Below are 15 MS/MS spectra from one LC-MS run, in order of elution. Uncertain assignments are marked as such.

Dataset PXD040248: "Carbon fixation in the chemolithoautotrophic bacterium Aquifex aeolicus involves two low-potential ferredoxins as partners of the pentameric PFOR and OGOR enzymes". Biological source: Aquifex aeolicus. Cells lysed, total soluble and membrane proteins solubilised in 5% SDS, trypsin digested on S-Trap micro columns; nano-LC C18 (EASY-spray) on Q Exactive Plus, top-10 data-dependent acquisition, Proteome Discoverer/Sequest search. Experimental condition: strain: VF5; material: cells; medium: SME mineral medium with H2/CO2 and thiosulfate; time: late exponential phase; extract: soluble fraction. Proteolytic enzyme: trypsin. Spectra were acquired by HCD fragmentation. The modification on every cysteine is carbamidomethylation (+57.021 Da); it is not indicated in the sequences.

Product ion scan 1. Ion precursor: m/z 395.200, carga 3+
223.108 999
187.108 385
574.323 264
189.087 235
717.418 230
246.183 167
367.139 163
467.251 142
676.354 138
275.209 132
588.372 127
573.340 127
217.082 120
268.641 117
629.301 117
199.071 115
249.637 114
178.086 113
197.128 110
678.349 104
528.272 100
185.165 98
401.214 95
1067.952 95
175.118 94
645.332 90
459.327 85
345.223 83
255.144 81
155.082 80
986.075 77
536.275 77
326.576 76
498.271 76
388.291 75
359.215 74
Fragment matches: 223.108 a2, 717.418 y6, 467.251 y8²⁺, 275.209 y2, 588.372 y5, 459.327 y4, 388.291 y3, 359.215 y6²⁺
Proposed sequence: SYDTEEALKK
Estimated probability: 99%
Also possible: none
Chemical formula: C51H82N12O20 | Observed mass: 1182.578 Da

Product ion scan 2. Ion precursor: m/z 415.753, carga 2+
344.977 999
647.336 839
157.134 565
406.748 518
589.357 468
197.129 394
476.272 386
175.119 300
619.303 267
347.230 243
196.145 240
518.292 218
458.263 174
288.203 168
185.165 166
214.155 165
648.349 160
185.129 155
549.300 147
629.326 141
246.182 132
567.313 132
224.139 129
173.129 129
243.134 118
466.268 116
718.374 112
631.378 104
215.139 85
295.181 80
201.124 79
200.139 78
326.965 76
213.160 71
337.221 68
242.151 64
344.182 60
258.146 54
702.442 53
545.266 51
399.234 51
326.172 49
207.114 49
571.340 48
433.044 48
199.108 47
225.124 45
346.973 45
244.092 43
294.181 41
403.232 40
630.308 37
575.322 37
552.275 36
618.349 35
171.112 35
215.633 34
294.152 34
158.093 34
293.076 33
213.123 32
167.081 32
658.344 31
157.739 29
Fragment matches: 406.748 parent-H2O²⁺, 589.357 y5, 476.272 y4, 347.230 y3, 458.263 y4-H2O, 214.155 a2, 246.182 y2, 567.313 b5-H2O, 224.139 b2-H2O, 466.268 b4-H2O, 295.181 y5²⁺, 337.221 b3-H2O, 242.151 b2, 344.182 int IET, 702.442 y6, 326.172 int IET-H2O, 571.340 y5-H2O, 225.124 b2-NH3
Proposed sequence: QIIETVK
Estimated probability: 99%
Also possible: none
Chemical formula: C37H67N9O12 | Observed mass: 829.491 Da

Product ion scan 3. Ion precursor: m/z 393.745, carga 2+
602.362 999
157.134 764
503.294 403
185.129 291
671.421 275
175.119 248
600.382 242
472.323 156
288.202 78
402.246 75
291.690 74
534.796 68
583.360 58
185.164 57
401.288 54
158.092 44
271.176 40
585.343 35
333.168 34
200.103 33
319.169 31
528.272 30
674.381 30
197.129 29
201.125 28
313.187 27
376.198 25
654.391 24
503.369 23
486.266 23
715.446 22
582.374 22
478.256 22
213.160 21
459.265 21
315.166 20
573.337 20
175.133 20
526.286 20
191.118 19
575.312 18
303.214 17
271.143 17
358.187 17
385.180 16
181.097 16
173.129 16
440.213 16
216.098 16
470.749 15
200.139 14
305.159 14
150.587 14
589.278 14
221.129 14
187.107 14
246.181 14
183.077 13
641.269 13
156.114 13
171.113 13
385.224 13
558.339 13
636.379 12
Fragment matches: 602.362 y5, 157.134 a2, 503.294 y4, 185.129 b2, 175.119 y1, 288.202 y2, 402.246 y3, 185.164 int IV-CO, 158.092 y1-NH3, 271.176 y2-NH3, 201.125 int VT, 486.266 y4-NH3, 715.446 y6, 213.160 int IV, 315.166 int VTN, 173.129 int VT-CO, 216.098 int TN
Proposed sequence: AIVTNLR
Estimated probability: 99%
Also possible: none
Chemical formula: C34H63N11O10 | Observed mass: 785.475 Da
Probably mixed in: IAQAIIR (2+), giving 313.187 b3, 401.288 y3, 472.323 y4, 600.382 y5, 671.421 y6

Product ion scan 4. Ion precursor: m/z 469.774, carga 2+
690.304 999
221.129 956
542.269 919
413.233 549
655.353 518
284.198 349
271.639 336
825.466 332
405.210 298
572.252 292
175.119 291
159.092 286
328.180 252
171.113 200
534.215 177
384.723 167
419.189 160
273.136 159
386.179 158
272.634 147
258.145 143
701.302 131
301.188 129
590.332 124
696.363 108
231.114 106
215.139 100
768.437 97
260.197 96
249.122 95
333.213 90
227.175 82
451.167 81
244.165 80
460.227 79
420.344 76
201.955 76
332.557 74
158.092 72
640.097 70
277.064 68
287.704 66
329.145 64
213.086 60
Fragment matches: 542.269 y4, 413.233 y7²⁺, 655.353 y5, 284.198 b3, 271.639 y4²⁺, 825.466 y7, 405.210 y3, 175.119 y1, 328.180 y5²⁺, 171.113 b2, 384.723 y6²⁺, 768.437 y6, 227.175 int LL, 158.092 y1-NH3
Proposed sequence: LGLLHTER
Estimated probability: 99%
Also possible: none
Chemical formula: C41H71N13O12 | Observed mass: 937.533 Da

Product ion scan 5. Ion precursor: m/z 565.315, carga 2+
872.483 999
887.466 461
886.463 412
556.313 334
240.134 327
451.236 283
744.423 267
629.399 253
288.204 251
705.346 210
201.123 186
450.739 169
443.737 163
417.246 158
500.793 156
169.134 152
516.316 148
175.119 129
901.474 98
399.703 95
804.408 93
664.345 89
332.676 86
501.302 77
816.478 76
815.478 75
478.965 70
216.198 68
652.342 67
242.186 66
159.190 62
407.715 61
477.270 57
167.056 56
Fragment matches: 872.483 y8, 556.313 parent-H2O²⁺, 240.134 b2-H2O, 744.423 y6, 629.399 y5, 288.204 y2, 417.246 y3, 500.793 y9²⁺, 516.316 y4, 175.119 y1
Proposed sequence: EKGADIVELR
Estimated probability: 99%
Also possible: none
Chemical formula: C48H84N14O17 | Observed mass: 1128.615 Da

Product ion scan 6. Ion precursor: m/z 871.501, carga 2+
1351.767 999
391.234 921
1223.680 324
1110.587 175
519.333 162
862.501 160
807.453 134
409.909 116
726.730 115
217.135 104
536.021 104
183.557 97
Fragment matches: 1351.767 b11, 391.234 y3, 1223.680 b10, 1110.587 b9, 519.333 y4, 862.501 parent-H2O²⁺
Proposed sequence: INNRLEEIQLKPFK
Estimated probability: 60%
Also possible: anything else (confidence 40%)
Observed mass: 1740.987 Da

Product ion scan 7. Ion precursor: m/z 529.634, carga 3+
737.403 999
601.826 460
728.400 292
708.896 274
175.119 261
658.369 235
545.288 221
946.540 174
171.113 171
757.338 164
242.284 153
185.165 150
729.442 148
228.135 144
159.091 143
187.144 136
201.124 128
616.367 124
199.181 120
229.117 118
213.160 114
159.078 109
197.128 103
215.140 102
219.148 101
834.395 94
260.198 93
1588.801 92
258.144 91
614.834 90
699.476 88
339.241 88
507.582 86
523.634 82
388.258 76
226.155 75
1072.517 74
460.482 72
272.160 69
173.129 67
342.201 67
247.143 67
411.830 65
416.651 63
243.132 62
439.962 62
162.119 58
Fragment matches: 737.403 y13²⁺, 601.826 y10²⁺, 728.400 y13-H2O²⁺, 708.896 y12²⁺, 175.119 y1, 658.369 y11²⁺, 545.288 y9²⁺, 171.113 b2, 228.135 int LN, 187.144 int TL-CO, 201.124 int VE-CO, 229.117 int VE, 159.078 int GT, 197.128 int TL-H2O, 215.140 int TL, 523.634 parent-H2O³⁺, 272.160 b3
Proposed sequence: IGTLLNLTSRDVER
Estimated probability: 90%
Also possible: none
Chemical formula: C67H119N21O23 | Observed mass: 1585.880 Da

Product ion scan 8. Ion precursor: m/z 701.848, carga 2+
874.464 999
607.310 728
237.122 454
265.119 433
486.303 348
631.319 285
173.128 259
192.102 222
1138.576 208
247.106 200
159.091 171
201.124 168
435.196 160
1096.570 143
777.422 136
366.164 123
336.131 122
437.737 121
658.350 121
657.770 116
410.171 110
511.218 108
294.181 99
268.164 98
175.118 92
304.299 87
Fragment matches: 874.464 y8, 607.310 y5, 237.122 a2, 265.119 b2, 1138.576 y10, 247.106 b2-H2O, 777.422 y7, 366.164 int TYT, 437.737 y8²⁺, 410.171 b3-H2O, 511.218 b4-H2O, 294.181 y2, 268.164 int PGI
Proposed sequence: YTYTPGIPESFK
Estimated probability: 90%
Also possible: none
Chemical formula: C67H95N13O20 | Observed mass: 1401.681 Da

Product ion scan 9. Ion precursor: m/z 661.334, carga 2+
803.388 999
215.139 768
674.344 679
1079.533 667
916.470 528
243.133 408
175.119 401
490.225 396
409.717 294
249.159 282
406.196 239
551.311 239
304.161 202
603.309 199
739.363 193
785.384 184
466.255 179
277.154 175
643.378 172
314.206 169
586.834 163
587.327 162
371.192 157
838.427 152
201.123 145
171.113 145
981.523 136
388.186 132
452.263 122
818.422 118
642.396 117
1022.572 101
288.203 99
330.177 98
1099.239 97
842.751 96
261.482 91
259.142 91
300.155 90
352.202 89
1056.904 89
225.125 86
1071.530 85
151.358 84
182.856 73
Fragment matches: 803.388 y7, 215.139 a2, 674.344 y6, 1079.533 y9, 916.470 y8, 243.133 b2, 175.119 y1, 490.225 y4, 249.159 int IY-CO, 406.196 b3, 304.161 y2, 603.309 y5, 785.384 y7-H2O, 277.154 int IY, 371.192 int EALG, 171.113 int LG, 388.186 b3-H2O, 300.155 int LGE, 225.125 b2-H2O
Proposed sequence: EIYLEALGEER
Estimated probability: 99%
Also possible: none
Chemical formula: C58H92N14O21 | Observed mass: 1320.653 Da

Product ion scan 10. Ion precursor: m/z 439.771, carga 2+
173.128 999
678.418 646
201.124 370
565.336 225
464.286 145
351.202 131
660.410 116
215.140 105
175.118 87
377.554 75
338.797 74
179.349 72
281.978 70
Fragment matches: 173.128 a2, 678.418 y6, 201.124 b2, 565.336 y5, 464.286 y4, 351.202 y3, 660.410 y6-H2O, 215.140 int LT
Proposed sequence: SLLTLGFK
Estimated probability: 99%
Also possible: none
Chemical formula: C42H71N9O11 | Observed mass: 877.527 Da

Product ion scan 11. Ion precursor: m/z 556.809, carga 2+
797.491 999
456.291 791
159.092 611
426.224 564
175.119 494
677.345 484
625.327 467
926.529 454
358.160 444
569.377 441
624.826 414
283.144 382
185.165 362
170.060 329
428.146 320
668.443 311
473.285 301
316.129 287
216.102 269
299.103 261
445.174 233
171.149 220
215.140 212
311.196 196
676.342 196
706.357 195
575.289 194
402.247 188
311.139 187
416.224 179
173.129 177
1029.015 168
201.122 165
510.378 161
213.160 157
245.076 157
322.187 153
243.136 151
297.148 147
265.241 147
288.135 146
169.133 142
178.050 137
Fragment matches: 797.491 y7, 456.291 y4, 159.092 Imm-W, 175.119 y1, 926.529 y8, 358.160 int EEV, 569.377 y5, 668.443 y6, 316.129 b2, 445.174 b3, 288.135 a2
Proposed sequence: WEEVIPALR
Estimated probability: 99%
Also possible: none
Chemical formula: C52H81N13O14 | Observed mass: 1111.603 Da

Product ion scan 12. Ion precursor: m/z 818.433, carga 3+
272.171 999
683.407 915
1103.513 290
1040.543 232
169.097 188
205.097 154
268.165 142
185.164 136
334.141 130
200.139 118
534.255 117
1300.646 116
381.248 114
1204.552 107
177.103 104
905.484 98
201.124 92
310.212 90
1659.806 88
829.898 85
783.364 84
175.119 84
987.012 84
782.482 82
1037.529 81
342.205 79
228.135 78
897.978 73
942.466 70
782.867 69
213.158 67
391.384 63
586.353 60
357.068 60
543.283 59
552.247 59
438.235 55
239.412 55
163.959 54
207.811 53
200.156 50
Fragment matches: 683.407 y6, 169.097 b2, 268.165 b3, 1300.646 b13, 381.248 b4, 310.212 int PVL, 829.898 y15²⁺, 782.482 y7, 342.205 y6²⁺, 586.353 y5, 438.235 int PPDK
Proposed sequence: APVLTLSLEGGM(+15.99)DIEEVPPDKVK
Estimated probability: 90%
Also possible: none
Chemical formula: C108H181N25O37S | Observed mass: 2452.277 Da

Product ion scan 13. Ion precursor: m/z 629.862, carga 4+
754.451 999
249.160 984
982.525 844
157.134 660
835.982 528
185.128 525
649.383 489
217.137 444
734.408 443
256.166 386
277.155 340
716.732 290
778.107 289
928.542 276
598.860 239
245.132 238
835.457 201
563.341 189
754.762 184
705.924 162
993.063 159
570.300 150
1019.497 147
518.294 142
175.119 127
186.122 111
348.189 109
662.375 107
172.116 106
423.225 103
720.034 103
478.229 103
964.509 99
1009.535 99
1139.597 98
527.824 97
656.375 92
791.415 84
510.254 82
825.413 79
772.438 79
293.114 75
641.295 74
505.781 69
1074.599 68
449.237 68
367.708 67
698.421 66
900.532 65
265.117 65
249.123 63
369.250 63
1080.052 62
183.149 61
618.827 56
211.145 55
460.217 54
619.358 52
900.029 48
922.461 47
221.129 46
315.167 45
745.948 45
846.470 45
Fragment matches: 754.451 y14²⁺, 157.134 a2, 835.982 y15²⁺, 185.128 b2, 649.383 y12²⁺, 256.166 b3, 716.732 y19³⁺, 778.107 y21³⁺, 928.542 y17²⁺, 598.860 y11²⁺, 563.341 y10²⁺, 705.924 y13²⁺, 993.063 y18²⁺, 175.119 y1, 186.122 int GK, 348.189 int ALY, 662.375 y18³⁺, 478.229 int YEGK, 1009.535 b9, 527.824 y9²⁺, 293.114 int YE, 1074.599 y19²⁺, 698.421 y6, 900.532 y16²⁺ isotope, 265.117 int YE-CO, 369.250 b4, 183.149 int PL-CO, 211.145 int PL, 619.358 y17³⁺, 900.029 y16²⁺, 315.167 int EGK, 846.470 b8
Proposed sequence: ALALYEGKYPLTAALSRPLIAER
Estimated probability: 99%
Also possible: none
Chemical formula: C116H190N30O32 | Observed mass: 2515.419 Da
Probably mixed in: YIFTPTIFEK (2+), giving 277.155 b2, 423.225 y3, 734.408 y6, 835.457 y7, 982.525 y8

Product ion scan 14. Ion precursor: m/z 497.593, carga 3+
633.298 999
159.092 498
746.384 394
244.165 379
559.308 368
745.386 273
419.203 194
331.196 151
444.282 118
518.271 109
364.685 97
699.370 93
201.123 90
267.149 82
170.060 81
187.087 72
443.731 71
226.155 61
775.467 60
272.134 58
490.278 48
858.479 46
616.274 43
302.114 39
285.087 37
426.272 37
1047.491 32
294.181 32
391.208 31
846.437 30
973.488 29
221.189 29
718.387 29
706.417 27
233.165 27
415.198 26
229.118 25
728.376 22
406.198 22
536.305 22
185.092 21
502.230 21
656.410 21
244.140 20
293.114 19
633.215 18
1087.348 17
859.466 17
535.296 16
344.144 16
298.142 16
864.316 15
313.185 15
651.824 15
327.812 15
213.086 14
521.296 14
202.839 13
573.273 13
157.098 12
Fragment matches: 633.298 b5, 159.092 Imm-W, 746.384 b6, 244.165 y2, 559.308 y5, 745.386 y6, 419.203 b3, 331.196 y3, 444.282 y4, 518.271 b4, 364.685 b6-H2O²⁺, 201.123 int LS, 226.155 y2-H2O, 272.134 b2, 490.278 a4, 858.479 y7, 616.274 b5-NH3, 302.114 int WD, 426.272 y4-H2O, 1047.491 b8, 391.208 a3, 973.488 y8, 718.387 a6, 415.198 int DLW, 229.118 int DL, 728.376 b6-H2O, 185.092 int SP, 502.230 int WDLS, 244.140 a2, 313.185 y3-H2O, 157.098 y3-H2O²⁺
Proposed sequence: RDFVDLWDLSPK
Estimated probability: 99%
Also possible: none
Chemical formula: C69H103N17O20 | Observed mass: 1489.757 Da

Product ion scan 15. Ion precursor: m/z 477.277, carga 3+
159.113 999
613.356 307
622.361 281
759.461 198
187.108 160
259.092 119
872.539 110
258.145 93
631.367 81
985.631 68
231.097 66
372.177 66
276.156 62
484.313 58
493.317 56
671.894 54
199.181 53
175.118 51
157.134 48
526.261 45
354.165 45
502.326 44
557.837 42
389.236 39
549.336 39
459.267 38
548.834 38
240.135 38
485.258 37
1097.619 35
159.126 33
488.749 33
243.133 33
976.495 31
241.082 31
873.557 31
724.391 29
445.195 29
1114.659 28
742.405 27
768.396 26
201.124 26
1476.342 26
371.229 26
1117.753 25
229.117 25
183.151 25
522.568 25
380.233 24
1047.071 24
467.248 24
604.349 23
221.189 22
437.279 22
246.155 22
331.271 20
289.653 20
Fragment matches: 159.113 a2, 613.356 y5-H2O, 622.361 y10²⁺, 759.461 y6, 187.108 b2, 259.092 int EE, 872.539 y7, 258.145 y2-H2O, 631.367 y5, 985.631 y8, 231.097 int EE-CO, 372.177 int EEL, 276.156 y2, 484.313 y4-H2O, 493.317 y8²⁺, 671.894 y11²⁺, 354.165 int EEL-H2O, 502.326 y4, 557.837 y9²⁺, 389.236 y3, 549.336 y9-NH3²⁺, 548.834 y9-H2O²⁺, 485.258 int EELI, 243.133 int EL, 241.082 int EE-H2O, 445.195 b4, 1114.659 y9, 201.124 int VE-CO, 371.229 y3-H2O, 229.117 int VE, 380.233 y6²⁺
Proposed sequence: SVEELIKEILEK
Estimated probability: 99%
Also possible: none
Chemical formula: C64H112N14O22 | Observed mass: 1428.809 Da